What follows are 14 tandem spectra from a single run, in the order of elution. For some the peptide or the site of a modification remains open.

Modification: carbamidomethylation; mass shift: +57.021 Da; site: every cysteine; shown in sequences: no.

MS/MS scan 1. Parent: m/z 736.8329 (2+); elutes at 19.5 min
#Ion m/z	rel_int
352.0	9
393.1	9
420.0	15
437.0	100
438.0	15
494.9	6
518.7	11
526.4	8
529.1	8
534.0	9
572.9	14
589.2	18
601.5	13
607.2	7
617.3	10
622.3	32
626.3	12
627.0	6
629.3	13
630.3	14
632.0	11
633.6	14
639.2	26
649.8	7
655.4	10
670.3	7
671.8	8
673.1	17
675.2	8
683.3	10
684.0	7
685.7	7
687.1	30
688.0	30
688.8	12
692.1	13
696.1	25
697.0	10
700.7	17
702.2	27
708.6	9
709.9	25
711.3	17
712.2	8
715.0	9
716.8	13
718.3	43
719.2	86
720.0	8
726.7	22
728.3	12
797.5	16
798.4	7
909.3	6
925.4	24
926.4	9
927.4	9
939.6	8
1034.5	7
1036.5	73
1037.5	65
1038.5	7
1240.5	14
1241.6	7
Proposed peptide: STQDDQPAPHYGR as its M+1 isotope (confidence 0.80)
Neutral mass: 1471.651 Da (M+1 peak)
Marked peaks: 529.1 is b5-18; 629.3 is y5; 675.2 is b6; 684.0 is y12-18^2; 797.5 is y7; 798.4 is y7 isotope; 925.4 is y8; 926.4 is y8 isotope; 1240.5 is b11; 1241.6 is b11 isotope

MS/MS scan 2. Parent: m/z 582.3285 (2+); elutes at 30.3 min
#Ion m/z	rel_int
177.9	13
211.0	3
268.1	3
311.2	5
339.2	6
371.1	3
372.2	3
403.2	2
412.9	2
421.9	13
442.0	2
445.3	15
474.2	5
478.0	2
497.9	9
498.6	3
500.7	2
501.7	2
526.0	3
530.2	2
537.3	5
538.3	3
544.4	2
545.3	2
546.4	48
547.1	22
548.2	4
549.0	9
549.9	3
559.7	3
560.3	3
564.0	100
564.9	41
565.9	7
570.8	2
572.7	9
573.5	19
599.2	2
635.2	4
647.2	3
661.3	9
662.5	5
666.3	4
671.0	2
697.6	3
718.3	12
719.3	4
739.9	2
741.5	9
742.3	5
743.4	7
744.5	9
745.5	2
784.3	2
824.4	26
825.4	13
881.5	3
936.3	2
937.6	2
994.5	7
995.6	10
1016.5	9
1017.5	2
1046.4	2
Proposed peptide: APGLYTDIGKK as its M+1 isotope (confidence 0.99)
Bonds covered: 8 of 10 | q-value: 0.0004 | Neutral mass: 1162.642 Da (M+1 peak)
Marked peaks: 311.2 is a4; 339.2 is b4; 445.3 is y4; 474.2 is a5; 497.9 is y9^2; 546.4 is y10^2; 560.3 is y5; 572.7 is precursor-18^2; 661.3 is y6; 718.3 is b7; 719.3 is b7 isotope; 824.4 is y7; 825.4 is y7 isotope; 937.6 is y8; 994.5 is y9; 1016.5 is b10; 1017.5 is b10 isotope

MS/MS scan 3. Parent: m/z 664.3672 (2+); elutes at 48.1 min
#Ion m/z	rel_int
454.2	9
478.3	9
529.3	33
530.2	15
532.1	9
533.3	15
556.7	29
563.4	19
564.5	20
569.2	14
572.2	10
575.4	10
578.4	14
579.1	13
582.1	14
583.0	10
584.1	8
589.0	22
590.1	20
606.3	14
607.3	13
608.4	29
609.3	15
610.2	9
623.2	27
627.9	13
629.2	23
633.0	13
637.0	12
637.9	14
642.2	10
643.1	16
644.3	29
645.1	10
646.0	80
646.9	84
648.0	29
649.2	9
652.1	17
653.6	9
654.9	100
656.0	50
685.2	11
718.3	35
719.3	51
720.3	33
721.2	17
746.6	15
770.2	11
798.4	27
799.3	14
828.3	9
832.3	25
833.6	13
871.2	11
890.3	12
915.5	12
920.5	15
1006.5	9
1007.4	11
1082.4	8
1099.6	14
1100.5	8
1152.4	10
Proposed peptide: VQALSDAIPADVK as its M+1 isotope (confidence 0.40)
Neutral mass: 1326.720 Da (M+1 peak)
Marked peaks: 529.3 is y5; 530.2 is y5 isotope; 642.2 is y6; 654.9 is precursor-18^2; 798.4 is b8; 799.3 is b8 isotope; 828.3 is y8; 915.5 is y9; 1099.6 is y11; 1100.5 is y11 isotope

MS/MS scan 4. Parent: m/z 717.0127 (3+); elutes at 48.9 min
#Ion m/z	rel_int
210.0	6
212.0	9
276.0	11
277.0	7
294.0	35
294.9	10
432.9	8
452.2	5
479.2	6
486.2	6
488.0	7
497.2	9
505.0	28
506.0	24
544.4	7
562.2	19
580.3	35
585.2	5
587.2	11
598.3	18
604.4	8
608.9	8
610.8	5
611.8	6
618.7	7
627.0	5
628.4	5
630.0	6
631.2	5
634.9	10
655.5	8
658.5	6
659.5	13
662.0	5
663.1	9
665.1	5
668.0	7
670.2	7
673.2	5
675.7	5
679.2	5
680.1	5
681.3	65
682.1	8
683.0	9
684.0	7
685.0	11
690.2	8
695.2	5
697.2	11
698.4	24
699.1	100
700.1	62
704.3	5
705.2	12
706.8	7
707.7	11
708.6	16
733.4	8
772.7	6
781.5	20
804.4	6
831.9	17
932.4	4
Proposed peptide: DKIETPEQFQQAEDTVNR as its M+1 isotope (confidence 0.99)
Bonds covered: 5 of 17 | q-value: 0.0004 | Neutral mass: 2148.016 Da (M+1 peak)
Marked peaks: 294.0 is b5^2; 486.2 is b4; 587.2 is b5 or y5-17; 604.4 is y5 or y10^2; 608.9 is b10^2; 659.5 is y11-18^2; 708.6 is b12^2; 733.4 is y6; 781.5 is y13^2; 804.4 is y7; 831.9 is y14^2; 932.4 is y8

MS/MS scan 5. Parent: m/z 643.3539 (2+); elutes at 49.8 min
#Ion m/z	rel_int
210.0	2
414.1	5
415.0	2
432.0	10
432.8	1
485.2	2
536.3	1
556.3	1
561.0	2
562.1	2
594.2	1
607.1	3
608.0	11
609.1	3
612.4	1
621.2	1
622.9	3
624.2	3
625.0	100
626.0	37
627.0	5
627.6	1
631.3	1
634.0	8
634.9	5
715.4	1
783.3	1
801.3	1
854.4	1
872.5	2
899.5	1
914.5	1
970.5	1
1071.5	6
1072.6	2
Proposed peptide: TITADDLAAPGLK (confidence 0.90)
Precursor mass error: +0.6 ppm | Bonds covered: 3 of 12 | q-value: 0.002 | Neutral mass: 1284.693 Da
Marked peaks: 414.1 is y4; 415.0 is y4 isotope; 485.2 is y5; 634.0 is precursor-18^2; 1071.5 is y11; 1072.6 is y11 isotope

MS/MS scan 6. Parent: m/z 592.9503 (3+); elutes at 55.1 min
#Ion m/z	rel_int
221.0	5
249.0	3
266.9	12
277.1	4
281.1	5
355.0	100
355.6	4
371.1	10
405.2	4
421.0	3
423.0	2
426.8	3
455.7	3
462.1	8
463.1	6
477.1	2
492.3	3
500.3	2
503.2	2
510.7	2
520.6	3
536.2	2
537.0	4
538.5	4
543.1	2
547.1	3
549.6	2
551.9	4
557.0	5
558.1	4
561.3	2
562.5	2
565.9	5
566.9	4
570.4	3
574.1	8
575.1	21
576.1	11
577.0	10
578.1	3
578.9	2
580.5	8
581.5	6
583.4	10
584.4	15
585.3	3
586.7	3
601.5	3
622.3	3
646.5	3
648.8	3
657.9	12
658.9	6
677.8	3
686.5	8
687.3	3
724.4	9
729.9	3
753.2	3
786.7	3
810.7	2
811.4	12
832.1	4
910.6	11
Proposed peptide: HAADGLGMVDYALGSGGGK as its M+1 isotope (confidence 0.99)
Bonds covered: 5 of 18 | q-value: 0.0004 | Neutral mass: 1775.829 Da (M+1 peak)
Marked peaks: 462.1 is y6; 575.1 is y7; 576.1 is y7 isotope; 622.3 is b7; 657.9 is b13^2; 686.5 is b14^2; 753.2 is b8

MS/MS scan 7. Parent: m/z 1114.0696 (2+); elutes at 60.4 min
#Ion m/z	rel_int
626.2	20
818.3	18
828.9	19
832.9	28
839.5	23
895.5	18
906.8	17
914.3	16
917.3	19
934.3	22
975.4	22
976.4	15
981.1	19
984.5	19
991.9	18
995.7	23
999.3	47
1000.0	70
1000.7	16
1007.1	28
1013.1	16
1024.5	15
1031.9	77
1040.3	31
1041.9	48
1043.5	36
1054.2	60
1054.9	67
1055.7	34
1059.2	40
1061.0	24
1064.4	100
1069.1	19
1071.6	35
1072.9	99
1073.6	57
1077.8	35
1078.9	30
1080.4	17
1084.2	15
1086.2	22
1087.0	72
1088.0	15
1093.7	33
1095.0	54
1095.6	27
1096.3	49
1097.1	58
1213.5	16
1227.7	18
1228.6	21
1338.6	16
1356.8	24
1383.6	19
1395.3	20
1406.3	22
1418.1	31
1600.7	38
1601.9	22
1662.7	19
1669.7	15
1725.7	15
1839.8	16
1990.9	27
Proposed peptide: HVIYIEDEPVEADTLNQLK as its M+1 isotope (confidence 0.80)
Neutral mass: 2226.125 Da (M+1 peak)
Marked peaks: 626.2 is b5; 995.7 is y17^2; 999.3 is b8; 1096.3 is b9; 1227.7 is y11; 1338.6 is y12-18; 1356.8 is y12; 1600.7 is y14; 1601.9 is y14 isotope

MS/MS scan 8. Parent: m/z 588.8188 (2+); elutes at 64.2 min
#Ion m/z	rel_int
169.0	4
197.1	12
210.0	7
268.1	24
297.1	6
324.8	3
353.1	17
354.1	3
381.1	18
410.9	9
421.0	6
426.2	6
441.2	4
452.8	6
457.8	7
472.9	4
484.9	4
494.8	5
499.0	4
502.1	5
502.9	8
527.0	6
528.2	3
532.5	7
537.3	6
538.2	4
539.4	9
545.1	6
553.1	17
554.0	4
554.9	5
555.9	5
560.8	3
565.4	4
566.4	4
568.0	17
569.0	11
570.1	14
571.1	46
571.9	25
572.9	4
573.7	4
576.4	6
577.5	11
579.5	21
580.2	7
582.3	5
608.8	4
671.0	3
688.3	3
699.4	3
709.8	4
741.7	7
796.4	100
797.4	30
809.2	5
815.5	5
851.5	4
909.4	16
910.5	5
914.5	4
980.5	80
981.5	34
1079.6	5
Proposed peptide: PVALPEEFFK (confidence 0.99)
Precursor mass error: +0.3 ppm | Bonds covered: 7 of 9 | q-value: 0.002 | Neutral mass: 1175.623 Da
Marked peaks: 169.0 is a2; 197.1 is b2; 268.1 is b3; 353.1 is a4; 381.1 is b4; 441.2 is y3; 570.1 is y4; 699.4 is y5; 796.4 is y6; 797.4 is y6 isotope; 909.4 is y7; 910.5 is y7 isotope; 980.5 is y8; 981.5 is y8 isotope; 1079.6 is y9

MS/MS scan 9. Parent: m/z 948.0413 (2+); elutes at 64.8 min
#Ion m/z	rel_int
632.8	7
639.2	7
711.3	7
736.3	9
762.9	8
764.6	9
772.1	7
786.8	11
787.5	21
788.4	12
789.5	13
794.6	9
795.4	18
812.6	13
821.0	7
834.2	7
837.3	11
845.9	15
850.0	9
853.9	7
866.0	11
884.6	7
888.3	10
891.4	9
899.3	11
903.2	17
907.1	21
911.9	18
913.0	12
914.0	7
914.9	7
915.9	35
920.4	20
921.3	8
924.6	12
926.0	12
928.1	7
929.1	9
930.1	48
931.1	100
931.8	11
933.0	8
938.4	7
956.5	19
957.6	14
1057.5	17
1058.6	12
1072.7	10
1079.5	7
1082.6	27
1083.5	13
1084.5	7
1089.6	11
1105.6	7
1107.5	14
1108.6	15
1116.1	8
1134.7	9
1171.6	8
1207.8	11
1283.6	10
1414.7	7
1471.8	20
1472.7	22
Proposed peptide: LPLVGPM[+15.9949]LTPPVSATSVAK as its M+1 isotope (confidence 0.75)
Neutral mass: 1894.068 Da (M+1 peak)
Marked peaks: 736.3 is y15^2; 837.3 is b8; 920.4 is b9-18; 921.3 is b9-18 isotope; 956.5 is y10; 957.6 is y10 isotope; 1057.5 is y11; 1058.6 is y11 isotope; 1414.7 is y14; 1471.8 is y15; 1472.7 is b15-18

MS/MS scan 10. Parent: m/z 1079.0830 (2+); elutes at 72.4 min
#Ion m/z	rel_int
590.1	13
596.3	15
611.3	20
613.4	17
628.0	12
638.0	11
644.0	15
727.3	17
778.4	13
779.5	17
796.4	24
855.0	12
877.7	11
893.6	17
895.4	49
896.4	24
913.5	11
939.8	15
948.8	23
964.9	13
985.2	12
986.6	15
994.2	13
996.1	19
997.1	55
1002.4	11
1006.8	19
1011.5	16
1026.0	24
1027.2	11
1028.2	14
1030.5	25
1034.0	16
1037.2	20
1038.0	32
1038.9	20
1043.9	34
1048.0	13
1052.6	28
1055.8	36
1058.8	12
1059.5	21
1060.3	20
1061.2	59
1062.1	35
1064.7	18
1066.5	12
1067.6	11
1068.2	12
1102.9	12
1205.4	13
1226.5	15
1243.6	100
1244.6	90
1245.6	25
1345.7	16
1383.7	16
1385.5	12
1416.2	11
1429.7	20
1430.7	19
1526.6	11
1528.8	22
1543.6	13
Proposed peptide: AENITVVSVPGSFEIPVAAQK as its M+1 isotope (confidence 0.90)
Bonds covered: 5 of 20 | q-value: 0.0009 | Neutral mass: 2156.151 Da (M+1 peak)
Marked peaks: 596.3 is y6-17; 611.3 is b6-17; 613.4 is y6; 727.3 is b7; 796.4 is b8-18; 895.4 is b9-18; 913.5 is b9; 1002.4 is y9; 1243.6 is y12; 1244.6 is y12 isotope; 1429.7 is y14; 1528.8 is y15

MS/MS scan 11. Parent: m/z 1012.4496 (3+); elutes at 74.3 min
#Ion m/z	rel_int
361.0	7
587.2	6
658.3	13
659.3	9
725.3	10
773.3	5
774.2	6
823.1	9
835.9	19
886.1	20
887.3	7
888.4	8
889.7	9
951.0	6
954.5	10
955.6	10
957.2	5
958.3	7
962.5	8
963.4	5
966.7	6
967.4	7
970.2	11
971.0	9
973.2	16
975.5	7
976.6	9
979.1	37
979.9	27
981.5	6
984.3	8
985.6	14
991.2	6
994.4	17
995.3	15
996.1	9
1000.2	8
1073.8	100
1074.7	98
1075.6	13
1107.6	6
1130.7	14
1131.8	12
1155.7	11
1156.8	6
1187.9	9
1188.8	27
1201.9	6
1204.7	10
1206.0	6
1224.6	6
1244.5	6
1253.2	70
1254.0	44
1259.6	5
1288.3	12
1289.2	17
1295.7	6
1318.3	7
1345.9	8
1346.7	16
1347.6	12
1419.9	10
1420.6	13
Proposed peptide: VPFDAPPVAEFTHGGSCVYYDGWYDGK as its M+1 isotope (confidence 0.60)
Neutral mass: 3034.327 Da (M+1 peak)
Marked peaks: 725.3 is y6; 835.9 is y22^3; 979.1 is y26^3; 1155.7 is b21^2; 1204.7 is y21^2; 1253.2 is y22^2; 1419.9 is y25^2

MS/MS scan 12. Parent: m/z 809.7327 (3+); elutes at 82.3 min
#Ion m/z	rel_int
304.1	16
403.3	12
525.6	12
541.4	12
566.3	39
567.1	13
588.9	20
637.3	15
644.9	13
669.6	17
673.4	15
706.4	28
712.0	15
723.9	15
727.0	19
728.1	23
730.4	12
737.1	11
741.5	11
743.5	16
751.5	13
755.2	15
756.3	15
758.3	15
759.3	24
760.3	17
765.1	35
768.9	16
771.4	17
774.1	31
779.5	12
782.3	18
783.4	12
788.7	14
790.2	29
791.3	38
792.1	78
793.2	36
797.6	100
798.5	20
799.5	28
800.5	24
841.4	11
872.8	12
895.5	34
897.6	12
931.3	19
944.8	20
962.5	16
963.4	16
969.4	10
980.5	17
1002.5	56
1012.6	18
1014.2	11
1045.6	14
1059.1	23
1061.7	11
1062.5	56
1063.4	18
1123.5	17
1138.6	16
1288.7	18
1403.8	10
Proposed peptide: YDDNDVVAAVILGTGTNAAYVER as its M+1 isotope (confidence 0.90)
Bonds covered: 9 of 22 | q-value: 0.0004 | Neutral mass: 2426.176 Da (M+1 peak)
Marked peaks: 304.1 is y2; 403.3 is y3; 541.4 is y10^2; 566.3 is y4; 567.1 is y4 isotope; 637.3 is y5; 644.9 is b12^2; 673.4 is b13^2; 743.5 is b15-18^2; 895.5 is b18^2; 931.3 is b19^2; 962.5 is y9-18; 963.4 is b9; 980.5 is y9; 1012.6 is b20^2; 1062.5 is b10; 1063.4 is b10 isotope; 1138.6 is y11; 1288.7 is b12

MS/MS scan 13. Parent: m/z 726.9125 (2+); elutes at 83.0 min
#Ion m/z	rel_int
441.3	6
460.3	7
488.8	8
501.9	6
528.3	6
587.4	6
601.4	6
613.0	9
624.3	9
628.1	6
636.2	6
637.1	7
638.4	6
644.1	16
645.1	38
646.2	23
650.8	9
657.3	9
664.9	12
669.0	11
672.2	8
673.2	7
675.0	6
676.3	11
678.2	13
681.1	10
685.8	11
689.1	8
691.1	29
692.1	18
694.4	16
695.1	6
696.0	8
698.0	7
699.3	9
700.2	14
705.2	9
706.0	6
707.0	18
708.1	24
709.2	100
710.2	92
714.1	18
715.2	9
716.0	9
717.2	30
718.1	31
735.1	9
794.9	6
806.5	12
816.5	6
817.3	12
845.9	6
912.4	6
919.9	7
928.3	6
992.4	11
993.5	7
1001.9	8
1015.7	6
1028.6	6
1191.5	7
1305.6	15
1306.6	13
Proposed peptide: FFIDLVAGESLIK as its M+1 isotope (confidence 0.65)
Neutral mass: 1451.810 Da (M+1 peak)
Marked peaks: 460.3 is y4; 636.2 is b5; 699.3 is y7-18; 806.5 is b7; 816.5 is y8; 912.4 is y9-17; 992.4 is b9; 993.5 is b9 isotope; 1305.6 is b12; 1306.6 is b12 isotope

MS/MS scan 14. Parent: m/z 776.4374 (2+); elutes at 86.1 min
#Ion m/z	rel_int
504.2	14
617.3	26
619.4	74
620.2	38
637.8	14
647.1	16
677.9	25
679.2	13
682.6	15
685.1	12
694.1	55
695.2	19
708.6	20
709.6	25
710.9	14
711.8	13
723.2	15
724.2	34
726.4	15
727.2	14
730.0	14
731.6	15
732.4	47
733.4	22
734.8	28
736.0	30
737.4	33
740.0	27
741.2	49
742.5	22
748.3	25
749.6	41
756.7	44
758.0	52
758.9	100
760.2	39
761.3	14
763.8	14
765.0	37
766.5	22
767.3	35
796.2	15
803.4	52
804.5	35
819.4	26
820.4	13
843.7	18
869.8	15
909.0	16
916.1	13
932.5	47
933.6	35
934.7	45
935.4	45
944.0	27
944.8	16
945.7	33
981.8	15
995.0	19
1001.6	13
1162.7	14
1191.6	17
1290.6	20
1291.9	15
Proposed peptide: LFGADLMAIPVLYK as its M+1 isotope (confidence 0.99)
Bonds covered: 7 of 13 | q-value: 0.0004 | Neutral mass: 1550.860 Da (M+1 peak)
Marked peaks: 504.2 is b5; 617.3 is b6; 619.4 is y5; 620.2 is y5 isotope; 732.4 is y6; 733.4 is y6 isotope; 748.3 is b7; 767.3 is precursor-18^2; 803.4 is y7; 819.4 is b8; 820.4 is b8 isotope; 932.5 is b9; 933.6 is b9 isotope; 934.7 is y8; 1162.7 is y10; 1290.6 is y12

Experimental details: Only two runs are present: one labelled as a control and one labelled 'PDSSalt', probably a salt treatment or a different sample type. Digestion was done with trypsin. Dissociation method: CID. Fragment m/z values are accurate only to about 0.5.